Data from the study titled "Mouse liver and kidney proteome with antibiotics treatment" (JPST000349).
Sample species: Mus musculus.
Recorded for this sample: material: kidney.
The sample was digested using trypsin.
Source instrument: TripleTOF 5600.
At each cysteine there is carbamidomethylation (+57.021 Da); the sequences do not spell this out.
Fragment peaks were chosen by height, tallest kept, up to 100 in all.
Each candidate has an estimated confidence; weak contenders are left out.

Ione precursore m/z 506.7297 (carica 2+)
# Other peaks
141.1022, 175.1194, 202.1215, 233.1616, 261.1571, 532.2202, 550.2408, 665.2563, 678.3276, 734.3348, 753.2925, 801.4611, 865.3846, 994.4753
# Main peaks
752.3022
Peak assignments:
- y1, 175.1194
- a2, 233.1616
- b2, 261.1571
- y4, 550.2408
- y6, 752.3022
- y7, 865.3846
Best match: FLSDCNTR
Match confidence: confident, 99%
PTMs: only the fixed ones
Molecular formula: C41H65N13O15S
Monoisotopic mass: 1011.4444 Da
Explained intensity: 72%
Cleavages seen: 4 of 7
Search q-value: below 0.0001
Protein: Solute carrier organic anion transporter family member 1A6 (Slco1a6, Q99J94)
Protein's organism: Mus musculus